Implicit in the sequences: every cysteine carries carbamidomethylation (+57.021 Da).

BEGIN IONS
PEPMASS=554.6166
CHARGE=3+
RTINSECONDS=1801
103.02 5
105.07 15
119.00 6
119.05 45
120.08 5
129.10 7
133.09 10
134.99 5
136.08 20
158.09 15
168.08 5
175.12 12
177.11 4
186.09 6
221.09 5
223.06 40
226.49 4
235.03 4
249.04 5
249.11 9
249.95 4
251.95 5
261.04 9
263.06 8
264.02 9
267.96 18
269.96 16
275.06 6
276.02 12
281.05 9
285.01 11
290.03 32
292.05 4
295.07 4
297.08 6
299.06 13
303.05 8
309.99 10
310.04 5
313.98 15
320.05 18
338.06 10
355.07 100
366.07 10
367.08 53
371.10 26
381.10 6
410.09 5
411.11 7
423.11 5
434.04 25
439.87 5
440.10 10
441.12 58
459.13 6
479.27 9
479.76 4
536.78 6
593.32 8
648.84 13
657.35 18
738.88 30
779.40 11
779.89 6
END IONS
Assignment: NAYQLDTARPDNKR
Confidence: probable, 90%
PTMs: none
Calculated mass: 1660.8281 Da
Precursor error: -0.1 ppm
Explained intensity: 16%
Backbone bonds with an ion: 6 of 13
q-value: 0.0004
Protein match: Protein DIA2 (DIA2, Q08496)
Location: 58-71
Assigned peaks: Y immonium = 136.08 | a(2) = 158.09 | y(1) = 175.12 | b(2) = 186.09 | y(8)++ = 479.27 | y(9)++ = 536.78 | y(10)++ = 593.32 | y(11)-NH3++ = 648.84 | y(11)++ = 657.35 | y(12)++ = 738.88

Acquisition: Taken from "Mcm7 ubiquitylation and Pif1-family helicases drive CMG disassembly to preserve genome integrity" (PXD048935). organism=Saccharomyces cerevisiae. The peptides come from proteins digested with trypsin. Instrument for these spectra: Orbitrap Exploris 480.